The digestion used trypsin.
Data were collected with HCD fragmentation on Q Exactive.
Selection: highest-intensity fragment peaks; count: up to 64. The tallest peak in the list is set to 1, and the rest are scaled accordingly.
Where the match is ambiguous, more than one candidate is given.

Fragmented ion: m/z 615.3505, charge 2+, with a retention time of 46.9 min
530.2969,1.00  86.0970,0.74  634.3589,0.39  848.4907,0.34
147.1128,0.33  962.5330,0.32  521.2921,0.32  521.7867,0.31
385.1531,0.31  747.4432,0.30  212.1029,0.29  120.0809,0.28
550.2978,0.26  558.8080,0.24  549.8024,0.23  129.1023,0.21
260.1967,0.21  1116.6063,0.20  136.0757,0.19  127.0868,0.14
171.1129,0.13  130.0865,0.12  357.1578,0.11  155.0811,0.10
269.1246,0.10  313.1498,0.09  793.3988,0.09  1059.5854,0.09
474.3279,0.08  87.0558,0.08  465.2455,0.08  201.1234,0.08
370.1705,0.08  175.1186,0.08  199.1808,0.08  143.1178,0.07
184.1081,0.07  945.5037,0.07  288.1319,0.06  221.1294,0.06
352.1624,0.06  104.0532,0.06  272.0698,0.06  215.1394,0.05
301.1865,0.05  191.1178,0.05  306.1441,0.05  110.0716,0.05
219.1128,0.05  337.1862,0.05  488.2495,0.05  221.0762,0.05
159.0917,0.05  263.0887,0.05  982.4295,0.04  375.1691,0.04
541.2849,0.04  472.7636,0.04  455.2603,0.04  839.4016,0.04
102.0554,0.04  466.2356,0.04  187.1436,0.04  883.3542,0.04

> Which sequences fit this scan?
IGPNTIC(cam)TILK
Estimated confidence: firm

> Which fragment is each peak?
530.30	y9++
86.10	imm. L/I
634.36	y5
848.49	y7
147.11	y1
962.53	y8
521.29	y9-H2O++
521.79	y9-NH3++
747.44	y6
212.10	internal PN
550.30	y10-NH3++
558.81	y10++
549.80	y10-H2O++
129.10	y1-H2O
260.20	y2
1116.61	y10
127.09	internal GP-CO
171.11	b2
130.09	y1-NH3
357.16	internal TIC(cam)-H2O
155.08	internal GP
269.12	internal GPN
313.15	internal PNT
1059.59	y9
474.33	y4
87.06	imm. N
465.25	b5-H2O
370.17	internal GPNT
143.12	a2
184.11	internal PN-CO
945.50	y8-NH3
215.14	internal TI
375.17	internal TIC(cam)
472.76	y8-H2O++
839.40	b8-H2O
187.14	internal TI-CO